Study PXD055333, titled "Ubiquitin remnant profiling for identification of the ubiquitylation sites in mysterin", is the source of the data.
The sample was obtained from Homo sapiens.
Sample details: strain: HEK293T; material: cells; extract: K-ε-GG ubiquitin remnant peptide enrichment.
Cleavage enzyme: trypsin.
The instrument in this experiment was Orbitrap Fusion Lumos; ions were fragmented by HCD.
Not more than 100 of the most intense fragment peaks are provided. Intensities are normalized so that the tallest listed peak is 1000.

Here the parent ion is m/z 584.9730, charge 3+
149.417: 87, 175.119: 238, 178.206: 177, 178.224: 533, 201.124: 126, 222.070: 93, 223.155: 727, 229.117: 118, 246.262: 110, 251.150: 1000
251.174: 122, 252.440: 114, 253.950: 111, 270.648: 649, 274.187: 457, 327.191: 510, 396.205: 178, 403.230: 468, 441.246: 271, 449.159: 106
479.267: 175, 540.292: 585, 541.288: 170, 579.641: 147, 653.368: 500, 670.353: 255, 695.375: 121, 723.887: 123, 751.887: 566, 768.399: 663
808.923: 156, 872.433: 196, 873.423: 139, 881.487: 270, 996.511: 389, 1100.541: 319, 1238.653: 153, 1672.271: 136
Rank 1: HLYTK[+114.0429]DIDIHEVR - 0.99
Molecular formula: C77H121N23O24
Precursor mass error: +1.0 ppm
Bonds covered: 11 of 12
Protein match: Heterogeneous nuclear ribonucleoprotein U (HNRNPU, Q00839)
Organism: Homo sapiens
Precursor neutral mass: 1751.897 Da
Residues the ladder does not order: H1-L2
Interpreted peaks: 175.119 (y1); 201.124 (DI-28 internal); 223.155 (a2); 229.117 (DI internal); 251.150 (b2); 270.648 (y4(2+)); 274.187 (y2); 327.191 (y5(2+)); 396.205 (b3-18); 403.230 (y3); 441.246 (y7(2+)); 540.292 (y4); 653.368 (y5); 670.353 (y10(2+)); 751.887 (y11(2+)); 768.399 (y6); 872.433 (b6); 881.487 (y7); 996.511 (y8); 1100.541 (b8); 1238.653 (y9)